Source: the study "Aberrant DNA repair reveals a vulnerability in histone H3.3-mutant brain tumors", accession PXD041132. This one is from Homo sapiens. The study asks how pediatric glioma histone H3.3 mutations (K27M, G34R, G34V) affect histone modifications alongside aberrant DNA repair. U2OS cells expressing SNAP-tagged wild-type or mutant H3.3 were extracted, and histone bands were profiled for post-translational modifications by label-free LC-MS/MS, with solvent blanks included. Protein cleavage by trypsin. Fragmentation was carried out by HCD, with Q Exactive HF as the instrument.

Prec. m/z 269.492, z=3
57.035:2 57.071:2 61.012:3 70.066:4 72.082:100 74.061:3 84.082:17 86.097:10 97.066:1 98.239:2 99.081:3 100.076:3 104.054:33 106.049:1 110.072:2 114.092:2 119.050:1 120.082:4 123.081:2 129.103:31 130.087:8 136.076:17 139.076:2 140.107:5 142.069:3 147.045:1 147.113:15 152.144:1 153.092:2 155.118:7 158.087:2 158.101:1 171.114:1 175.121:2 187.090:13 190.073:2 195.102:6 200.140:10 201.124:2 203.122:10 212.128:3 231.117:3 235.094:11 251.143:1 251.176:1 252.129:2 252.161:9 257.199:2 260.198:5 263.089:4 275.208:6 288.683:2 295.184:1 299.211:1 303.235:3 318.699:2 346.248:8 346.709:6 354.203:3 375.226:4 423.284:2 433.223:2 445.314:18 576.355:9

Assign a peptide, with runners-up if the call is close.
VMMVAKK - 0.99

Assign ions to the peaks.
* 72.08 = immonium V
* 74.06 = y1(2+)
* 84.08 = immonium K-NH3
* 104.05 = immonium M
* 129.10 = y1-H2O
* 130.09 = y1-NH3
* 147.11 = y1
* 171.11 = VA internal
* 200.14 = AK internal
* 203.12 = a2
* 231.12 = b2
* 235.09 = MM-CO internal
* 257.20 = y2-H2O
* 263.09 = MM internal
* 275.21 = y2
* 288.68 = y5(2+)
* 299.21 = VAK internal
* 346.25 = y3
* 354.20 = y6(2+)
* 445.31 = y4
* 576.36 = y5

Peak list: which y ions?
y1, y2, y3, y4, y5 and y6.

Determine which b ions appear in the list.
b2.

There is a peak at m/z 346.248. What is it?
m/z 346.248 corresponds to y3, i.e. the last 3 residues (AKK), charge 1+.